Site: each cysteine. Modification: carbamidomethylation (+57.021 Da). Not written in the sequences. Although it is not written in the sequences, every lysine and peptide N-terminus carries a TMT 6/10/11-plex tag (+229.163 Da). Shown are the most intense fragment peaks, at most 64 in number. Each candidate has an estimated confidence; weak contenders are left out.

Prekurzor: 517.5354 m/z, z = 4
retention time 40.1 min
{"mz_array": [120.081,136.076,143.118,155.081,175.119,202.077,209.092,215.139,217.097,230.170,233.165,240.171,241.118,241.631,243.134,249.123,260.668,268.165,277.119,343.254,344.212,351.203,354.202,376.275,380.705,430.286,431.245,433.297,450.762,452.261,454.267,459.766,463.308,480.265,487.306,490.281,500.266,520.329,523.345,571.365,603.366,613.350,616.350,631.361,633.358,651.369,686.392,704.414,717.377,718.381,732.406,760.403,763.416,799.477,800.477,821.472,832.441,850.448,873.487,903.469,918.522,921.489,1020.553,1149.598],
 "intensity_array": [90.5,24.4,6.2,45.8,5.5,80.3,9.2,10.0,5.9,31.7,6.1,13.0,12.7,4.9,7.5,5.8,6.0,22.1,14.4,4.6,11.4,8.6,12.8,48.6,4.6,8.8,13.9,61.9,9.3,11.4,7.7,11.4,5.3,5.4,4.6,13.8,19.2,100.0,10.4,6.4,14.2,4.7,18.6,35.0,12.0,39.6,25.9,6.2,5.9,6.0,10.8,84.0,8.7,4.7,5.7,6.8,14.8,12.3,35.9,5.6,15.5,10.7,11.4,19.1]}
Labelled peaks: 120.08 -> immonium F, 155.08 -> int. PG, 215.14 -> int. LE-CO, 230.17 -> cleaved tag, 243.13 -> int. LE, 249.12 -> int. FE-CO, 260.67 -> y3^2, 268.17 -> int. PGL, 277.12 -> int. FE, 344.21 -> b1, 376.28 -> y1, 431.25 -> b2, 433.30 -> y2, 450.76 -> y7-H2O^2, 459.77 -> y7^2, 490.28 -> a3, 500.27 -> b3-H2O, 520.33 -> y3, 603.37 -> a4, 613.35 -> b4-H2O, 631.36 -> b4, 633.36 -> y4-H2O, 651.37 -> y4, 732.41 -> a5, 760.40 -> b5, 821.47 -> y6, 873.49 -> b6, 918.52 -> y7, 1020.55 -> b7, 1149.60 -> b8
Candidates, best first:
- NSSLEIFEPGLMSGK, 0.99
Modifications: only the fixed ones
Formula: C86[13C]8H153N19[15N]2O28S
Calculated monoisotopic mass: 2066.1124 Da
Bonds covered: 12 of 14
Source protein: MCE family protein (EU348_13330, A0A411DP20)
Protein positions: 95-109
Observed mass: 2066.112 Da
Stretches of unproven order: S3-L4, G10-L11

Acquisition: Organism of origin: Chryseobacterium sp. P567. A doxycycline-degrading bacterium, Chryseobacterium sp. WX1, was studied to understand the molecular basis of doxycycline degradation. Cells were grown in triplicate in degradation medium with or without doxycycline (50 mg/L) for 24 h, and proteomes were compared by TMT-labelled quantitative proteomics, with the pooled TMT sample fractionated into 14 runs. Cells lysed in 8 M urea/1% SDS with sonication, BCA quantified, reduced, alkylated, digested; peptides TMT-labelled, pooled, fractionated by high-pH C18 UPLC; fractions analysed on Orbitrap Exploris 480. Conditions of this sample: strain: WX1; material: cells; time: 24 h; medium: doxycycline degradation medium. Protease used: trypsin. Peptides were fragmented with HCD and the spectra were recorded on Orbitrap Exploris 480.